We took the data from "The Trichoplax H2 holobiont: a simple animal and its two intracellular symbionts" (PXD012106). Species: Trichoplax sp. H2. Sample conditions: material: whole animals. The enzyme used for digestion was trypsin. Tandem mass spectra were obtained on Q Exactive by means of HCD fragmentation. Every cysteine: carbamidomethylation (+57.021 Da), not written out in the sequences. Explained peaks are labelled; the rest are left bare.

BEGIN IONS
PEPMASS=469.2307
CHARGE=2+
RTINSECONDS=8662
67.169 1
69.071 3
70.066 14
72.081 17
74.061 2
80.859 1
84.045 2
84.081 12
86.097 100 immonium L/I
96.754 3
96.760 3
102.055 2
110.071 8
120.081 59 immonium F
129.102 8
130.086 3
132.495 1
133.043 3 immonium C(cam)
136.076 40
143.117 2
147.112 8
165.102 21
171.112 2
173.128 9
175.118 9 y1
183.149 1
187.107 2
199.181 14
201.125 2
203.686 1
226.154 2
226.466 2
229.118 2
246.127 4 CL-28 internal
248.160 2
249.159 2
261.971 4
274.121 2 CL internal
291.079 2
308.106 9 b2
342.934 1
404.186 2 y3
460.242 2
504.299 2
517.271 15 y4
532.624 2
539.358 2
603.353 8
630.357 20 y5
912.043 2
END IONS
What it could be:
1. FCLLNDR: high
Precursor mass error: -2.0 ppm | Intensity explained: 51% | Backbone bonds with an ion: 4 of 6 | From protein: Multidrug resistance-associated protein 1 (TRIADDRAFT_50946, B3S9B6) | Observed mass: 936.447 Da | Order not fixed by the main ion series: F1-C2, N5-D6